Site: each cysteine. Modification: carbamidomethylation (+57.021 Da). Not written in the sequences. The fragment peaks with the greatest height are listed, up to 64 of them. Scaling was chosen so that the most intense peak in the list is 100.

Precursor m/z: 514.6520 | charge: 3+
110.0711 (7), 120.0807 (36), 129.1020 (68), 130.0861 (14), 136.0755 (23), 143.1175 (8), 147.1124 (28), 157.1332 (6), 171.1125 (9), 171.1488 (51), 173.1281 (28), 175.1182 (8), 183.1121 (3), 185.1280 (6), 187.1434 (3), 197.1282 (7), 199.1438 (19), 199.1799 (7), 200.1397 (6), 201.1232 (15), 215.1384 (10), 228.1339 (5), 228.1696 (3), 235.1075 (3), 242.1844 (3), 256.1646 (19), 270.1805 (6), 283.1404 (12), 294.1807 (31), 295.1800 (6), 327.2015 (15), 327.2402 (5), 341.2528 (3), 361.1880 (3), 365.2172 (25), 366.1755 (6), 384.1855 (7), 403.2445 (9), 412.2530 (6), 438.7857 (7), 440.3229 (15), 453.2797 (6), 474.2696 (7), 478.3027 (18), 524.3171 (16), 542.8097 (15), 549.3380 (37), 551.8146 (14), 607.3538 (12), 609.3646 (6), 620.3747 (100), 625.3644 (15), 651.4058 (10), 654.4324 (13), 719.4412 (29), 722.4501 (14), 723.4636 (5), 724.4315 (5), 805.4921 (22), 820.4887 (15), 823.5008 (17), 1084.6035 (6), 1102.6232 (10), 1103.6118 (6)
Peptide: VVKLPGGATVAAIAFK
Assignment confidence: 99%
Modifications: none
Calculated monoisotopic mass: 1540.9341 Da
Matched intensity: 80%
Bond coverage: 11 of 15
Protein match: Uncharacterized protein (A0A7M7QMN3)
Position in protein: 328-343
Precursor neutral mass: 1540.934 Da
Order taken from the database: P5-A8
Fragment ions: y1 (147.1124), y2 (294.1807), y3 (365.2172), y3(2+) (183.1121), y4 (478.3027), y5 (549.3380), y6 (620.3747), y7 (719.4412), y8 (820.4887), y12 (1102.6232), y12(2+) (551.8146), b2 (199.1438), b3 (327.2402), b4 (440.3229), b8 (722.4501), b9 (823.5008), b9(2+) (412.2530), y1-H2O (129.1020), y1-NH3 (130.0861), y12-H2O (1084.6035), y12-H2O(2+) (542.8097), b9-H2O (805.4921), b9-H2O(2+) (403.2445), b10-NH3(2+) (453.2797), b12-NH3(2+) (524.3171), a2 (171.1488), internal VA-CO (143.1175), internal AI-CO (157.1332), internal VA (171.1125), internal TV-CO (173.1281), internal AI (185.1280), internal TV (201.1232), internal VK (228.1696), internal KL (242.1844), internal AAI (256.1646), internal PGGA (283.1404), internal AAIA (327.2015), internal VKL (341.2528), internal PGGAT (384.1855), imm. F (120.0807)

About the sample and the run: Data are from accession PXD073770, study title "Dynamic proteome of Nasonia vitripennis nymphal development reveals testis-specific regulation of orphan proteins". This one is from Nasonia vitripennis. Proteolytic enzyme: trypsin. Data acquired on Q Exactive HF.